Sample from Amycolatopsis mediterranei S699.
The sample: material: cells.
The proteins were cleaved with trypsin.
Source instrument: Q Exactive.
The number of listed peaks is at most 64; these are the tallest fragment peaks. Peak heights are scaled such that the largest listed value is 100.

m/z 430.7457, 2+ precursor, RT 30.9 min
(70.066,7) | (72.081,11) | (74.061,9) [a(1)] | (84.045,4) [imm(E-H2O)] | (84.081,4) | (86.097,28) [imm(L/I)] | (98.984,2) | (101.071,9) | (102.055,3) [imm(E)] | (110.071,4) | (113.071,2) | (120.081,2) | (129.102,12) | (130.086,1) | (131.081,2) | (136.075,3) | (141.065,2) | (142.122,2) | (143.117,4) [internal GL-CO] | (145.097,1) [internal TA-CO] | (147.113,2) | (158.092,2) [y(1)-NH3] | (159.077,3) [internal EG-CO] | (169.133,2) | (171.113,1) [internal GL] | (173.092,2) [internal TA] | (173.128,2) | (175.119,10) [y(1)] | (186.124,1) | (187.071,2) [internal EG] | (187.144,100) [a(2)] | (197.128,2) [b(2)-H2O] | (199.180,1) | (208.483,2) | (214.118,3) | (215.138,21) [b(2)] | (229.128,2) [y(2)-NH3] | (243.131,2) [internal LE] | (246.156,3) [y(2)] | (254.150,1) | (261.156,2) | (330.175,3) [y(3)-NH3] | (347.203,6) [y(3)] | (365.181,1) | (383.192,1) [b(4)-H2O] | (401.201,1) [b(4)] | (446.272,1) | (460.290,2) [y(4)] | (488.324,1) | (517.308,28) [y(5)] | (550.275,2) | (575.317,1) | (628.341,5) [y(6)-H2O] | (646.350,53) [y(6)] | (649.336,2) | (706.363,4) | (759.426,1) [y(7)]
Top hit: TLEGLTAR (very strong)
Formula: C36H65N11O13
Theoretical neutral mass: 859.4763 Da
Share of listed intensity explained: 77%
Cleavages seen: 7 of 7
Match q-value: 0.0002
Measured neutral mass: 859.477 Da
Residues whose order the peaks leave open: none